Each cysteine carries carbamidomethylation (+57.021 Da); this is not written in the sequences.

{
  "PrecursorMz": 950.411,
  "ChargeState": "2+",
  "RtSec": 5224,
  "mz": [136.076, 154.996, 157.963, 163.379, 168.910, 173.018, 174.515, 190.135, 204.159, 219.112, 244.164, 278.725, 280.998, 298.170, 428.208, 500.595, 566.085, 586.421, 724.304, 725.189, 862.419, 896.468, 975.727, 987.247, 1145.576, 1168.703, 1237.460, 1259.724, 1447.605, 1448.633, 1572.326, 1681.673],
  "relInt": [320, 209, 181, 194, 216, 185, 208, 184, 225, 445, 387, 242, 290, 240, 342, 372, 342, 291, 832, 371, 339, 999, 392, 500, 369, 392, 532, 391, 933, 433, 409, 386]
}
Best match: FAFSPLSEEDEEDEQK [60%]
Precursor neutral mass: 1898.807 Da
Ions assigned: 219.112 [b2]; 724.304 [y12^2+]; 1237.460 [y10]; 1447.605 [y12]

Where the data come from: Sample origin: Mus musculus. Conditions of this sample: material: retina; genotype: Pde6b rd10 homozygous; health: retinitis pigmentosa model; time: postnatal day 38; setting: dark rearing to postnatal day 28, then cyclic light rearing for 9 days; sex: female. For digestion, trypsin was used. Which instrument and fragmentation? Q Exactive and HCD.